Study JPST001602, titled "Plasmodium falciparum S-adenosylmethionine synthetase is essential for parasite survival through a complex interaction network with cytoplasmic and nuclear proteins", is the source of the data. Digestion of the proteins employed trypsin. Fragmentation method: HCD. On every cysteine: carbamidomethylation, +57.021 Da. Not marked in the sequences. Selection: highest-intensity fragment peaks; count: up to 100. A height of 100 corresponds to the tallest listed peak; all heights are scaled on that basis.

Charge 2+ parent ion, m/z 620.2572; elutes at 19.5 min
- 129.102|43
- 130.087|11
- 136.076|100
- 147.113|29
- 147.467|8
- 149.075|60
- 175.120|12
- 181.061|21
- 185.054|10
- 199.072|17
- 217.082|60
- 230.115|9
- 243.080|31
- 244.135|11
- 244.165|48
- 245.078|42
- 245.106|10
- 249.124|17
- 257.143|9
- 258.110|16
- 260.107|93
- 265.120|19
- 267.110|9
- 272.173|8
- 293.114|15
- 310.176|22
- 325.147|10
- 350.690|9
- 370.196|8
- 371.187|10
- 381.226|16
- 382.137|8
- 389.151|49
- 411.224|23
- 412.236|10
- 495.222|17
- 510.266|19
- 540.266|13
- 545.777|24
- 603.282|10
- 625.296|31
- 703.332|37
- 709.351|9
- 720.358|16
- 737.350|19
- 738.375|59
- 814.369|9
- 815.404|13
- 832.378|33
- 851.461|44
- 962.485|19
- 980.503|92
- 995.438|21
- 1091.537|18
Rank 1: DEYEYETYK
Certainty: confident, 99%
Competing matches: none close
Matched intensity: 32%; Order taken from the database: D1-E2
Fragment matches: 129.102: y1-H2O, 130.087: y1-NH3, 136.076: imm(Y), 147.113: y1, 217.082: a2, 245.078: b2, 310.176: y2, 411.224: y3, 540.266: y4, 703.332: y5, 814.369: y6-H2O, 832.378: y6, 995.438: y7
Likely co-fragmented peptide: MQEIIDEHPK (2+, m/z 620.31): 244.165: y2, 260.107: b2, 381.226: y3, 389.151: b3, 510.266: y4, 625.296: y5, 738.375: y6, 851.461: y7, 980.503: y8